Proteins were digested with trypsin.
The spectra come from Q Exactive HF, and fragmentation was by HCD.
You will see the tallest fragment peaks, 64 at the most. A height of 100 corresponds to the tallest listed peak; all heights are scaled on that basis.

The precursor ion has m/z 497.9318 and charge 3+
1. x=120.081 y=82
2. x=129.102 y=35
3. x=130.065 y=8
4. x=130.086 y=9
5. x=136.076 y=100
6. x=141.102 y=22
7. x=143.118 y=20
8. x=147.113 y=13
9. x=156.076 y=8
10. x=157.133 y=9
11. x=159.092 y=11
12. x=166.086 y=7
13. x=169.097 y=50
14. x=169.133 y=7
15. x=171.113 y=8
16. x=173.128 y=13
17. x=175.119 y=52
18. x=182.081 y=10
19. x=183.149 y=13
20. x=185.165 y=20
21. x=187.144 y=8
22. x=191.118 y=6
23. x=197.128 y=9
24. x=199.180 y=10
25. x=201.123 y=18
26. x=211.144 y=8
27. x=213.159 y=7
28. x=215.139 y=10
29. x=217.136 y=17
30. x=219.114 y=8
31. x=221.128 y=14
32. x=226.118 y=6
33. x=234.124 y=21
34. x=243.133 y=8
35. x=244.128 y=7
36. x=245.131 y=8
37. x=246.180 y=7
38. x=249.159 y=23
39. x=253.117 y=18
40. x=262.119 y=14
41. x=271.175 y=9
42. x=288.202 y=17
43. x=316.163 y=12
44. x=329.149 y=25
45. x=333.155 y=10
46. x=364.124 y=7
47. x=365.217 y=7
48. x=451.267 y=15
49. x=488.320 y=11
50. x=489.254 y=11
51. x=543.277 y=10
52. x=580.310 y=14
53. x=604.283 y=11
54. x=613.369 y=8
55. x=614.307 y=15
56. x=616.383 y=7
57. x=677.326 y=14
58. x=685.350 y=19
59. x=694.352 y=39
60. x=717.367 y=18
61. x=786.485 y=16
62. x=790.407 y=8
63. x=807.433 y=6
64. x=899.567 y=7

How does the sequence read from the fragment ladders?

In neutral form, the 3+ precursor at m/z 497.9318 has a mass of 1490.774 Da.

Series: y; read from: C-terminus; start: water plus a proton (19.018):
y1 175.119: +156.101 = R
y2 288.202: +113.083 = L/I
y3 451.267: +163.065 = Y
y4 580.310: +129.043 = E
y5 694.352: +114.042 = N
y6 807.433: +113.081 = L/I
Gap from the last y ion to MH+: 684.35 = an unresolved gap

b-ion series, N-terminus onward, starting at 1.007 (a proton):
b2 244.128: +243.121 = a gap, perhaps D + K, or G + W, or R + S
b? 543.277: +299.149 = a gap, perhaps L/I + W
b? 614.307: +71.030 = A
b? 685.350: +71.043 = A

So far the sequence reads [243.121 Da][299.149 Da]AALNEYLR, with masses in place of the unread parts. Each L may be isoleucine.

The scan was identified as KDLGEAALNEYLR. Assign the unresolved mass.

KD accounts for the 243.121 gap (calc. 243.122).
LGE accounts for the 299.149 gap (calc. 299.148).
The whole peptide comes to 1490.773 Da, against 1490.774 measured.

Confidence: 0.99
Labelled peaks: 175.119: y1, 288.202: y2, 451.267: y3, 580.310: y4, 694.352: y5, 807.433: y6, 244.128: b2, 543.277: b5, 614.307: b6, 685.350: b7, 271.175: y2-NH3, 677.326: y5-NH3, 790.407: y6-NH3, 226.118: b2-H2O, 136.076: imm Y